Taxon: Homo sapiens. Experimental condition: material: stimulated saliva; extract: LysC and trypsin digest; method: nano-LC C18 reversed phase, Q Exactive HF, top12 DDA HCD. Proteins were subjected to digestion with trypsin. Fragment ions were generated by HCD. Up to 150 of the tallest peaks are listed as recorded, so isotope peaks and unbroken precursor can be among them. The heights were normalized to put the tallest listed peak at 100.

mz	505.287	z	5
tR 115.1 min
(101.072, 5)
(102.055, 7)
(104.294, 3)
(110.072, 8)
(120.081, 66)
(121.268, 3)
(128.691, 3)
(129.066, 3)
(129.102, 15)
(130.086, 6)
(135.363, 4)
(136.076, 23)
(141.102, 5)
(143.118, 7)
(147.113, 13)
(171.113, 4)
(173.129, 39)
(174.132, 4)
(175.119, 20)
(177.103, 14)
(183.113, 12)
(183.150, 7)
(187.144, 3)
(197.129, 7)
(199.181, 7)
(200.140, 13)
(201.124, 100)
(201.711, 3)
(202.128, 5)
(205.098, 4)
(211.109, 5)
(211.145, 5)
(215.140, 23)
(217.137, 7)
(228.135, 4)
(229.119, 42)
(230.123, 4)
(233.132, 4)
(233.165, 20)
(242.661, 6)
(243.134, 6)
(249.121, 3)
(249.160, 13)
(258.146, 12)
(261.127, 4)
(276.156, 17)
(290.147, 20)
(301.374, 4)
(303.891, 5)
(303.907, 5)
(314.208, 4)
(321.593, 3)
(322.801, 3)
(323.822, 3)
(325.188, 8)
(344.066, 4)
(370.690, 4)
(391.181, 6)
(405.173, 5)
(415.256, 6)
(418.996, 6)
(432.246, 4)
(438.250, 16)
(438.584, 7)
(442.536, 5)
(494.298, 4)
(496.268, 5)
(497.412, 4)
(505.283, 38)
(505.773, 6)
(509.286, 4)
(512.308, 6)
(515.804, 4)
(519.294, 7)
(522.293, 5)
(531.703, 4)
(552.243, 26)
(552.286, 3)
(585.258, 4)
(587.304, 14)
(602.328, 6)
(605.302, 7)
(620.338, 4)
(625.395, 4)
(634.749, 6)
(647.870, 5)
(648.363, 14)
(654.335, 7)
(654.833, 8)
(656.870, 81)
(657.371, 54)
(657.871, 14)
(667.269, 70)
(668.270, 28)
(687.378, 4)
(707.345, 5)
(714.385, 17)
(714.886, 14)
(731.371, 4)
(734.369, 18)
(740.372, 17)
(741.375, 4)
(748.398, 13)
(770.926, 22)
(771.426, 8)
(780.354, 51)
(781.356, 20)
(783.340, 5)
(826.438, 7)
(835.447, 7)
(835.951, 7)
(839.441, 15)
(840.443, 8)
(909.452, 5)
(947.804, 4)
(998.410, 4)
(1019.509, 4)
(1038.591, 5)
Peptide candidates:
1. SLLTPLNLEIDPNAQRVKKDEK with an M+1 precursor, probability 0.90
Cleavages seen: 13 of 21 | Protein match: Keratin, type II cuticular Hb4 (KRT84, Q9NSB2) | Position in protein: 145-166 | Observed mass: 2521.399 Da (M+1 peak) | Residues whose order the peaks leave open: S1-L2, N7-L8, P12-A14, Q15-K19
Explained peaks: 101.072 (immonium Q), 102.055 (immonium E), 129.102 (y1-H2O), 130.086 (y1-NH3), 147.113 (y1), 173.129 (a2), 174.132 (a2 M+1), 183.113 (b2-H2O), 201.124 (b2), 202.128 (b2 M+1), 258.146 (y2-H2O), 276.156 (y2), 314.208 (b3), 325.188 (int(PLN)), 391.181 (y3), 415.256 (b4), 438.250 (y11³⁺), 438.584 (y11³⁺ M+1), 494.298 (b5-H2O), 512.308 (b5), 515.804 (y8²⁺), 625.395 (b6), 647.870 (y11-H2O²⁺), 648.363 (y11-NH3²⁺), 656.870 (y11²⁺), 657.371 (y11²⁺ M+1), 657.871 (y11²⁺ M+2), 714.385 (y12²⁺), 714.886 (y12²⁺ M+1), 770.926 (y13²⁺), 771.426 (y13²⁺ M+1), 826.438 (y14-H2O²⁺), 835.447 (y14²⁺), 835.951 (y14²⁺ M+1)